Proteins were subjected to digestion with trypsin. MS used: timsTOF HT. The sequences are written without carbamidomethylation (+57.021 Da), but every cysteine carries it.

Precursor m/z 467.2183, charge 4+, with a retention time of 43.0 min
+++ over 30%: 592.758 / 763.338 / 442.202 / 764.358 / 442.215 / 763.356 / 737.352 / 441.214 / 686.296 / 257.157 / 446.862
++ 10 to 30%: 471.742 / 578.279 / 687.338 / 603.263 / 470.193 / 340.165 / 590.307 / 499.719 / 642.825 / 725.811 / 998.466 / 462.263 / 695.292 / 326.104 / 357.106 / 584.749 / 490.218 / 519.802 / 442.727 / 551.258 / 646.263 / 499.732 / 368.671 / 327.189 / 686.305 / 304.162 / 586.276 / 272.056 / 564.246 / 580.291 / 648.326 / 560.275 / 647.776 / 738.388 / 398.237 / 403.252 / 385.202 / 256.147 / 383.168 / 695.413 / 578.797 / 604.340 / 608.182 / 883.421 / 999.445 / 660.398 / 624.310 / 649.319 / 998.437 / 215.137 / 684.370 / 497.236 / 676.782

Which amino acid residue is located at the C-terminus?
R, arginine.

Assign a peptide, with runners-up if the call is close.
GVEIPWGEDFGTHHER, very strong

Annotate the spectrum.
592.758: y10^2
442.215: y7^2
441.214: y3
578.279: y4
340.165: y5^2
499.719: y8^2
725.811: y12-17^2
368.671: y6^2
304.162: y2
564.246: y9^2
560.275: y4-18
883.421: y7
999.445: y8+i
998.437: y8
676.782: y11-18^2